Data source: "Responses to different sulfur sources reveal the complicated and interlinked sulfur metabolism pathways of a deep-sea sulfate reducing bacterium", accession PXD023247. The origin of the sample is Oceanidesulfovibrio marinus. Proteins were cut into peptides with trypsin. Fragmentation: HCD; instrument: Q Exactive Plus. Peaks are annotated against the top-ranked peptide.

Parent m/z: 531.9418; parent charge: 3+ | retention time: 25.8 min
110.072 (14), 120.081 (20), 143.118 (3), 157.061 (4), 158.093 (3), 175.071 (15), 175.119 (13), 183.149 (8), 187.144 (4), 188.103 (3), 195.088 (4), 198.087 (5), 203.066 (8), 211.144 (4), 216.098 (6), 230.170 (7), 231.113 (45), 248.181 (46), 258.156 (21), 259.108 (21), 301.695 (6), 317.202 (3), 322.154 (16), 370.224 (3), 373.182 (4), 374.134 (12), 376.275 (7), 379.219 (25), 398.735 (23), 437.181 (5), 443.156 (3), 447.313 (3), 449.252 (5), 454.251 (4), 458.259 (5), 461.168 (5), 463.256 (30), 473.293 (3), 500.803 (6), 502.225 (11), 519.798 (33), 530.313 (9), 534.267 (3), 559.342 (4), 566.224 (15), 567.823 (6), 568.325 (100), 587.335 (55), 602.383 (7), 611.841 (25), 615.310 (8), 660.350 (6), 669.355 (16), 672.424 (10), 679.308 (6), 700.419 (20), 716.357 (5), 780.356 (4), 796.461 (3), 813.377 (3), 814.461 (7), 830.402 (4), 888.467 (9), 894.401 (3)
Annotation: 175.119 = y1, 322.154 = y2, 437.181 = y3, 566.224 = y4, 679.308 = y5, 780.356 = y6, 894.401 = y7, 317.202 = b1, 473.293 = b3, 530.313 = b4, 587.335 = b5, 700.419 = b6, 814.461 = b7, 158.093 = y1-NH3, 258.156 = y2-CH4SO, 373.182 = y3-CH4SO, 502.225 = y4-CH4SO, 615.310 = y5-CH4SO, 716.357 = y6-CH4SO, 830.402 = y7-CH4SO, 559.342 = a5, 672.424 = a6, 230.170 = cleaved tag
Call: [TMT6plex]-SVGGGINTLEDM[Oxidation]R
Conf.: firm
PTMs: a TMT 6/10/11-plex tag on the N-terminus and oxidation on M12
Formula: C62[13C]4H113N18[15N]O24S
Calculated mass: 1592.8031 Da
Precursor mass error: +0.3 ppm
Cleavage: one end was not made by the enzyme
Stretches of unproven order: V2-G3